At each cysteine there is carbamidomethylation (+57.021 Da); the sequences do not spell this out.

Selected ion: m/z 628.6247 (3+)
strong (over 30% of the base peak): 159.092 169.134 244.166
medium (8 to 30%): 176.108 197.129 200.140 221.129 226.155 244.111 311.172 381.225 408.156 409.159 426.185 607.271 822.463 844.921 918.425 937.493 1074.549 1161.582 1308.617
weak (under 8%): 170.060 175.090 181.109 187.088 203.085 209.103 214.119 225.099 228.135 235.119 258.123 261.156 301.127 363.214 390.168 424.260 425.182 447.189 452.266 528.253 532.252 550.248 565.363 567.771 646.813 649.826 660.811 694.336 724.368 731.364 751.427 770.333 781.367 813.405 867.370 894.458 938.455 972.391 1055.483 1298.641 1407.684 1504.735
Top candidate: FTIGHAWVSDYGSSDNK (fairly high)
Modifications: none
Precursor mass error: +2.0 ppm
Bond coverage: 6 of 16
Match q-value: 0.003
Order not shown by the fragments: F1-W7, S9-D10, S13-D15, N16-K17
Assignments:
- 159.09: immonium W
- 221.13: a2
- 261.16: y2
- 550.25: y5
- 607.27: y6
- 770.33: y7
- 813.41: b7
- 894.46: b8-H2O
- 972.39: y9

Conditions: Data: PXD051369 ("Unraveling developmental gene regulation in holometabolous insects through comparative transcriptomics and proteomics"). Species of origin: Bombyx mori. The sample: material: whole animal; time: egg, freshly laid (white); stage: egg. Digestion enzyme: trypsin. Acquired on Orbitrap Exploris 480 with HCD.